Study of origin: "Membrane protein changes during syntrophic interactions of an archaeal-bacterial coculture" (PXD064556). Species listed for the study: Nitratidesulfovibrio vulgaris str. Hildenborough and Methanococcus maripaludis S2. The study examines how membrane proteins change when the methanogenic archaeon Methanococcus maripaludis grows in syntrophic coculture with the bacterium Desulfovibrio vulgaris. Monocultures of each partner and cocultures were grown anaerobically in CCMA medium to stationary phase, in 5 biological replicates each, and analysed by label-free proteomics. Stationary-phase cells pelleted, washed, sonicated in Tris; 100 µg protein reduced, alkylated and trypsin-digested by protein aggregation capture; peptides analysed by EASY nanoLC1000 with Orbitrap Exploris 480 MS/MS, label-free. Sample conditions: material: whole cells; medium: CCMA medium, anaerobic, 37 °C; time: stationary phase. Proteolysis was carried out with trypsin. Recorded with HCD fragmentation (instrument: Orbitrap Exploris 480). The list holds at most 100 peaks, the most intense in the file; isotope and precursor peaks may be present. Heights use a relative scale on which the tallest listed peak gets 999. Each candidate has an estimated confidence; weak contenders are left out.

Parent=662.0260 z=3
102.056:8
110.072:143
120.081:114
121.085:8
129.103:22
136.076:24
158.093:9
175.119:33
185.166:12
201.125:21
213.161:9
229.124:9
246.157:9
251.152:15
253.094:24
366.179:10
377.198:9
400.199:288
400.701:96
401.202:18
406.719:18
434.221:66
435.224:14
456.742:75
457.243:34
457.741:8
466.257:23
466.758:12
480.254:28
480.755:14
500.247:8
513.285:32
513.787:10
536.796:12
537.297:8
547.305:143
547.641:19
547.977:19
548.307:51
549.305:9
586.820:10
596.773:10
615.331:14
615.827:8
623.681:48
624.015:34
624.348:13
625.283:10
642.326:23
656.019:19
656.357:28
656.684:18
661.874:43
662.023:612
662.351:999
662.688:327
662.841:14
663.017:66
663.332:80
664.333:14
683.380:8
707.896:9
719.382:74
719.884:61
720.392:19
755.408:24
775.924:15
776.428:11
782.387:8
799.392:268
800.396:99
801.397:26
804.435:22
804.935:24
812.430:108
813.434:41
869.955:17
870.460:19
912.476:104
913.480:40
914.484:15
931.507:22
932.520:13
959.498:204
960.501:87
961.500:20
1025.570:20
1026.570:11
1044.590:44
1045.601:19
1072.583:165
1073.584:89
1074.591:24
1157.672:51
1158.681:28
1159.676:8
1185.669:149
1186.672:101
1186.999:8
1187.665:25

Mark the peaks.
  175.119 y1 +R
  246.157 y2 +A
  377.198 y3 +M
  434.221 y4 +G
  547.305 y5 +L
  799.392 y7 +HD
  400.199 y7++
  912.476 y8 +L
  456.742 y8++
  1025.570 y9 +L
  513.285 y9++
  586.820 y10++ +F
  615.331 y11++ +G
  547.641 y15+++
  623.681 y17+++ +LD
  500.247 b4
  642.326 b6 +AA
  755.408 b7 +L
  812.430 b8 +G
  406.719 b8++
  959.498 b9 +F
  480.254 b9++
  1072.583 b10 +L
  536.796 b10++
  1185.669 b11 +L
  719.382 b13++ +HD
  775.924 b14++ +L
  804.435 b15++ +G
  869.955 b16++ +M
  158.093 y1-NH3
  201.125 a2
  931.507 a9
  1044.590 a10
  1157.672 a11
  656.019 precursor-H2O+++
  662.023 precursor+++
  251.152 int(LH)
  253.094 int(HD)
  366.179 int(LHD)
  110.072 immonium H
  120.081 immonium F
  121.085 immonium F isotope
  400.701 y7++ isotope
  401.202 y7++ 2nd isotope
  435.224 y4 isotope
  457.243 y8++ isotope
  457.741 y8++ 2nd isotope
  480.755 b9++ isotope
  513.787 y9++ isotope
  537.297 b10++ isotope
  547.977 y15+++ isotope
  548.307 y5 isotope
  549.305 y5 2nd isotope
  624.015 y17+++ isotope
  624.348 y17+++ 2nd isotope
  656.357 precursor-H2O+++ isotope
  719.884 b13++ isotope
  720.392 b13++ 2nd isotope
  776.428 b14++ isotope
  800.396 y7 isotope
  801.397 y7 2nd isotope
  804.935 b15++ isotope
  813.434 b8 isotope
  870.460 b16++ isotope
  913.480 y8 isotope
  914.484 y8 2nd isotope
  960.501 b9 isotope
  961.500 b9 2nd isotope
  1026.570 y9 isotope
  1045.601 a10 isotope
  1073.584 b10 isotope
  1074.591 b10 2nd isotope
  1158.681 a11 isotope
  1159.676 a11 2nd isotope
  1186.672 b11 isotope
  1187.665 b11 2nd isotope

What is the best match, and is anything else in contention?
DLDRAALGFLLHDLGMAR
P(correct): 99%